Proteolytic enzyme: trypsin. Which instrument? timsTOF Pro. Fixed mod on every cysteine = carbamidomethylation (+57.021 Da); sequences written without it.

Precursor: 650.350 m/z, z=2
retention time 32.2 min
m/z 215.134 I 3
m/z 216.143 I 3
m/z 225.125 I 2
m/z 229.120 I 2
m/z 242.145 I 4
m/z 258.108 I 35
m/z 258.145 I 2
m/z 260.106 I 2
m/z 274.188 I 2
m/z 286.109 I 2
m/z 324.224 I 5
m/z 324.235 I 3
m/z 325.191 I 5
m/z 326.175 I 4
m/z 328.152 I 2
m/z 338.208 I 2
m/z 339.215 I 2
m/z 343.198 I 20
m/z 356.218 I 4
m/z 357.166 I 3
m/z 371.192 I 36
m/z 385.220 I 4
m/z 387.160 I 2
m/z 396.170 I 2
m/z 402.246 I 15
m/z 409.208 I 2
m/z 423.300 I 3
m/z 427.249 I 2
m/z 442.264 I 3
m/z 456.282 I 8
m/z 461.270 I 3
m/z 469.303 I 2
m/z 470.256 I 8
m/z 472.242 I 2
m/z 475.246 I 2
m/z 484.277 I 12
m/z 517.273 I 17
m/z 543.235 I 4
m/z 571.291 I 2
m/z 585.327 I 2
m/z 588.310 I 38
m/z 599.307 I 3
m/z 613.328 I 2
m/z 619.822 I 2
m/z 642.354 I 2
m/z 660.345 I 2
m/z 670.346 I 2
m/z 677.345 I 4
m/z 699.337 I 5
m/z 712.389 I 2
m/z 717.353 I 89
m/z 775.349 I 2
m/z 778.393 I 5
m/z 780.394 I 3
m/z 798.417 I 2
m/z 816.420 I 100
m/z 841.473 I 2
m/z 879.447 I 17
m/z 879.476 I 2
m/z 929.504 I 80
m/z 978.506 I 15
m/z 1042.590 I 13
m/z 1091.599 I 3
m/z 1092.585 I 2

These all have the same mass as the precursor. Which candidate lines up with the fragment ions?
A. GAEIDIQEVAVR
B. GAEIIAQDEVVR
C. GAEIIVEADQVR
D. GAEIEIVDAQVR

Selected: C, GAEIIVEADQVR. Totals of matched b and y ions: 6 for A, 7 for B, 12 for C and 9 for D.

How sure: near certain
Labelled peaks: 274.19 = y(2), 402.25 = y(3), 517.27 = y(4), 588.31 = y(5), 717.35 = y(6), 816.42 = y(7), 929.50 = y(8), 1042.59 = y(9), 258.11 = b(3), 371.19 = b(4), 484.28 = b(5), 712.39 = b(7), 385.22 = y(3)-NH3, 699.34 = y(6)-H2O, 798.42 = y(7)-H2O, 613.33 = y(11)-NH3++, 343.20 = a(4), 456.28 = a(5), 229.12 = VE internal, 338.21 = EII-H2O internal, 356.22 = EII internal